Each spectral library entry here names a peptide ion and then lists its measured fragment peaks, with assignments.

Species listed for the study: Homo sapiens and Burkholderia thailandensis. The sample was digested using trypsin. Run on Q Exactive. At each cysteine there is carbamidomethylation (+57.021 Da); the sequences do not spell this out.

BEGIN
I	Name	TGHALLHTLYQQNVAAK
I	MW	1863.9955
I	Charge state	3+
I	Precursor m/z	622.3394
m/z;Rel. Int.;label
101.071;11;immonium Q
110.072;100;immonium H
120.081;27;
129.102;37;y1-H2O
130.086;17;y1-NH3
136.076;20;immonium Y
147.113;36;y1
158.093;14;
175.119;34;
187.144;14;
209.104;9;internal HA
218.150;28;y2
289.186;21;y3
296.136;33;b3
305.161;15;
322.188;34;internal HAL
328.188;10;
337.193;20;
351.707;16;
365.703;36;b7^2
367.172;17;b4
388.255;9;y4
392.192;7;
393.224;9;
393.728;11;
394.217;17;
407.222;43;b8-H2O^2
416.227;43;b8^2
431.138;8;
449.765;10;
458.768;12;
463.763;15;b9-H2O^2
472.768;15;b9^2
480.256;12;b5
502.298;11;y5
554.301;9;b10^2
563.648;22;
569.648;27;y15^3
590.267;14;
593.338;22;b6
605.252;8;
610.660;8;
616.339;26;precursor-H2O^3
618.334;14;b11^2
627.836;8;y11-H2O^2
630.359;18;y6
682.357;12;b12^2
682.861;13;b12^2 isotope
730.391;14;b7
730.869;11;b13-NH3^2
739.385;14;b13^2
739.877;13;
741.398;14;y7-NH3
758.419;24;y7
776.436;10;y14-H2O^2
776.934;14;y14-NH3^2
777.425;11;
785.440;14;y14^2
785.946;15;y14^2 isotope
921.479;56;y8
923.528;29;
1034.568;22;y9
1035.558;11;
1135.613;14;y10
END
Est. probability: 0.99

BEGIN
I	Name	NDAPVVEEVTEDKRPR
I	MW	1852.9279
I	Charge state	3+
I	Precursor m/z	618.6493
m/z;Rel. Int.;label
120.081;3;
129.102;2;
136.076;7;
147.113;2;
157.061;1;
167.046;1;
169.098;2;internal AP
169.134;11;internal PV-CO
175.119;2;y1
184.072;5;
185.056;4;
197.128;10;internal PV
201.123;2;internal VT
202.083;8;a2
212.066;3;b2-H2O
213.051;6;b2-NH3
230.077;45;b2
242.077;6;
260.197;2;
266.078;2;
267.059;2;
272.172;5;y2
278.687;7;y4^2
283.104;3;b3-H2O
283.144;3;
284.087;10;b3-NH3
296.198;3;internal PVV
301.114;24;b3
358.163;2;internal VEE
495.256;2;
500.780;3;y8^2
518.614;16;y13^3
518.948;18;y13^3 isotope
542.630;2;
554.285;3;internal PVVEE
556.368;18;y4
565.302;6;y9^2
584.302;2;
601.320;22;
620.820;2;y10-H2O^2
621.320;2;y10-H2O^2 isotope
629.823;12;y10^2
653.353;2;internal PVVEEV
670.352;1;y11-H2O^2
670.851;2;y11-H2O^2 isotope
671.385;2;
679.357;29;y11^2
728.891;13;y12^2
768.413;7;y13-H2O^2
768.909;10;y13-NH3^2
776.392;2;
777.418;100;y13^2
803.927;2;y14-H2O^2
804.432;3;y14-H2O^2 isotope
805.392;2;
812.937;23;y14^2
813.438;27;y14^2 isotope
861.938;2;y15-NH3^2
870.451;6;y15^2
870.950;7;y15^2 isotope
875.443;7;
875.946;8;
901.484;2;y7
998.467;3;
END
Est. probability: 0.99

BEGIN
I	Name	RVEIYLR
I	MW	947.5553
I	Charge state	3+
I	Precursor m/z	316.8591
m/z;Rel. Int.;label
102.055;15;immonium E
112.087;9;immonium R-NH3
114.595;3;
115.087;2;
116.071;4;
119.049;6;
120.081;2;b2-NH3^2
129.066;2;
129.103;1;
129.114;1;a1
130.050;3;
130.098;2;
136.076;82;immonium Y
140.082;1;
147.045;1;
147.113;2;
156.113;5;
157.108;8;y1-H2O
157.134;3;
158.092;7;y1-NH3
169.133;3;
175.119;48;y1
197.129;7;
211.156;6;
226.137;5;y3^2
226.635;1;
226.656;3;
228.182;17;a2
229.155;1;
239.149;2;b2-NH3
249.160;12;internal IY-CO
253.166;2;
255.193;2;
256.177;31;b2
257.247;2;
271.176;10;y2-NH3
277.155;4;internal IY
285.205;1;
288.203;62;y2
303.179;2;
340.198;2;
357.225;30;a3
367.209;5;b3-H2O
368.191;3;b3-NH3
384.235;6;
385.219;100;b3
401.286;1;
416.229;3;
434.240;5;y3-NH3
435.238;1;
450.246;4;
451.266;75;y3
453.277;2;
470.309;12;a4
480.293;5;b4-H2O
498.304;21;b4
520.327;1;
564.350;9;y4
661.367;1;b5
END
Est. probability: 0.99